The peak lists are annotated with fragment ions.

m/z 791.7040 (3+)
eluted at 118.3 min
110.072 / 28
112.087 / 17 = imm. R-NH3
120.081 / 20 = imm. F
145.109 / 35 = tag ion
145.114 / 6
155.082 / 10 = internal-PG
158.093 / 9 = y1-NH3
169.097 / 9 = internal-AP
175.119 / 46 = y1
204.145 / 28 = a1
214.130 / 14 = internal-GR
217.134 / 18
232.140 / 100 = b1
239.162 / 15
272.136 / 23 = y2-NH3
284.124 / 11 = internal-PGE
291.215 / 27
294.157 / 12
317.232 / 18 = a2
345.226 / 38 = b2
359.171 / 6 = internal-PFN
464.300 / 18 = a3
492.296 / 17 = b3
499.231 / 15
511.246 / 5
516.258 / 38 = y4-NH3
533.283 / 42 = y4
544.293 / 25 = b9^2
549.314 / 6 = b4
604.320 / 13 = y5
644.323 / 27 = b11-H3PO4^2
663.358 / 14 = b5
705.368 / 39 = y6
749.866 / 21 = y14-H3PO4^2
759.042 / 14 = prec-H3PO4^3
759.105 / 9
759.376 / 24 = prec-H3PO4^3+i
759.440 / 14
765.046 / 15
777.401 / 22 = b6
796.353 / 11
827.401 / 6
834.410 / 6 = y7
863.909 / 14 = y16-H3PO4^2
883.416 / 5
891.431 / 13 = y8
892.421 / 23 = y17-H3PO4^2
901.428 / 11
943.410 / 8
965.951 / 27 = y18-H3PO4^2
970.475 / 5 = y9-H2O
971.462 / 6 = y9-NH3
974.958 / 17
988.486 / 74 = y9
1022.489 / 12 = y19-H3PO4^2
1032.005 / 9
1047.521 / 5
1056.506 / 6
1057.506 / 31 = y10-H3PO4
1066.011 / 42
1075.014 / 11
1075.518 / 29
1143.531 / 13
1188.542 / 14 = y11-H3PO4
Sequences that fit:
1. [iTRAQ4plex]-SIFGNNPGRMS[Phospho]PGETAPFNR (99%)
Modified residues: an iTRAQ 4-plex tag on the N-terminus and phosphorylation on S11 | Chemical formula: C96[13C]3H154N30[15N]O33PS | Error: +2.0 ppm | Explained intensity: 74% | Bonds covered: 14 of 19 | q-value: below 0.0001 | Species: Mus musculus | Measured neutral mass: 2372.090 Da | Order not fixed by the main ion series: P7-R9, M10-S11, P17-N19

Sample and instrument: Sample from Mus musculus. Experimental condition: material: primary astrocytes; extract: singly phosphorylated peptides; fraction: 2. Peptides were produced with trypsin as the protease. Spectrometer: Q Exactive.